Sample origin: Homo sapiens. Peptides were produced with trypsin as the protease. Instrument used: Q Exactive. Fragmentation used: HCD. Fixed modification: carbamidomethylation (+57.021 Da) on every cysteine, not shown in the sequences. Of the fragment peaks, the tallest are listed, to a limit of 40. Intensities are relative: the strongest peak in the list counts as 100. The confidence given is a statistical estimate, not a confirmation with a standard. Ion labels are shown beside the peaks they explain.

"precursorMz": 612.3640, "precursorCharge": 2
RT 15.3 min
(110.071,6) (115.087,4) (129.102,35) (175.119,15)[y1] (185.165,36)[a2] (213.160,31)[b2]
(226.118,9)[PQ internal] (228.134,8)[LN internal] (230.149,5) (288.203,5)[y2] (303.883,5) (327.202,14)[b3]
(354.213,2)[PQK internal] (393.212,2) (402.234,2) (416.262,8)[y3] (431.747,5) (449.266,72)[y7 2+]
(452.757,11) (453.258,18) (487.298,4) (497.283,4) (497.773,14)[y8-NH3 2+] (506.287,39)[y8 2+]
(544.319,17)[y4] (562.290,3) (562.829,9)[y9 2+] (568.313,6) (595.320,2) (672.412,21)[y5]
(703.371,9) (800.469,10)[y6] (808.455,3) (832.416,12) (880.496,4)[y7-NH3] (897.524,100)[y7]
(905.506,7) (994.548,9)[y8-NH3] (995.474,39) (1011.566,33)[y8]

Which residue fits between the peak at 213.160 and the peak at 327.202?
With a residue mass of 114.043, asparagine (N) matches the gap of 114.042.

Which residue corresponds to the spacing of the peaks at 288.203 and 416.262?
That is a gap of 128.059, so it matches glutamine (Q) (residue mass 128.059).

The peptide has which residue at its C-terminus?
R, arginine.

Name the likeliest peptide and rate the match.
* VLNPQKQQLR | 0.99
Probable second peptide in the scan: TKYETDAIQR [z=2] - b2 = 230.149, b3 = 393.212, y4 = 487.298, y6 = 703.371, y7 = 832.416, y8 = 995.474